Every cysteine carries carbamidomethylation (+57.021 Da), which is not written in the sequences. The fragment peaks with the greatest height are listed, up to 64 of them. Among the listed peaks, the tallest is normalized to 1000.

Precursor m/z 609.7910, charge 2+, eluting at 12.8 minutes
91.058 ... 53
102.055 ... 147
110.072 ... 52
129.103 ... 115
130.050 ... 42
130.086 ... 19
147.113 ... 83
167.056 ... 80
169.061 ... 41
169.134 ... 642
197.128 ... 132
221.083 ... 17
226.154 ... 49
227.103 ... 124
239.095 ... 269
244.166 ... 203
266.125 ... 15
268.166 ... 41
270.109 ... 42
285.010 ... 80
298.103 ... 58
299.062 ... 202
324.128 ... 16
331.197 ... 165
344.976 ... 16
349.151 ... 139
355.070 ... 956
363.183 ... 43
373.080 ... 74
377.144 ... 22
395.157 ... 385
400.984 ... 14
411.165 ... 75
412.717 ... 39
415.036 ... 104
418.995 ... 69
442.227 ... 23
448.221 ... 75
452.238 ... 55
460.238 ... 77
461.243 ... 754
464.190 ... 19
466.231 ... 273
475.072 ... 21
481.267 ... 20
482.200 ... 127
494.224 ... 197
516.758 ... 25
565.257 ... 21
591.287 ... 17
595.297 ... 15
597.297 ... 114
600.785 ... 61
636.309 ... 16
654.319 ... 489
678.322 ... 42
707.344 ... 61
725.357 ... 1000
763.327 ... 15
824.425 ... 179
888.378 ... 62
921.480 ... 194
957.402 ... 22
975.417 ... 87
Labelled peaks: y1 +K = 147.113 | y2 +P = 244.166 | y3 +S = 331.197 | y4 +E = 460.238 | y5 +H = 597.297 | y6 +G = 654.319 | y7 +A = 725.357 | y7 2+ = 363.183 | y8 +V = 824.425 | y8 2+ = 412.717 | y9 +P = 921.480 | y9 2+ = 461.243 | b2 +[Gln->pyro-Glu]-QG = 169.061 | b3 +E = 298.103 | b4 +P = 395.157 | b5 +V = 494.224 | b6 +A = 565.257 | b9 +GHE = 888.378 | b10 +S = 975.417 | y1-H2O = 129.103 | y1-NH3 = 130.086 | y2-H2O = 226.154 | y4-H2O = 442.227 | y6-H2O = 636.309 | y7-H2O = 707.344 | y9-H2O 2+ = 452.238 | y10-H2O 2+ = 516.758 | b4-H2O = 377.144 | b10-H2O = 957.402 | a3 = 270.109 | a5 = 466.231 | prec-H2O 2+ = 600.785 | PV-CO internal = 169.134 | PV internal = 197.128 | EP internal = 227.103 | AGH internal = 266.125 | PVA internal = 268.166 | GHE internal = 324.128 | GHES internal = 411.165 | PVAGHE internal = 591.287 | E immonium = 102.055 | H immonium = 110.072
Sequences that fit:
* [Gln->pyro-Glu]-QGEPVAGHESPK (prob. 99%)
Molecular formula: C52H79N15O19
Calculated monoisotopic mass: 1217.5677 Da
Precursor error: -0.2 ppm
Cleavages seen: 10 of 11

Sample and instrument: This sample is of Homo sapiens origin. Experimental condition: run type: fraction series; strain: Hep3B; material: cells; health: hepatocellular carcinoma; method: Q Exactive, data-dependent LC-MS/MS; fraction: fraction 14. The technique used to fragment the peptides was HCD.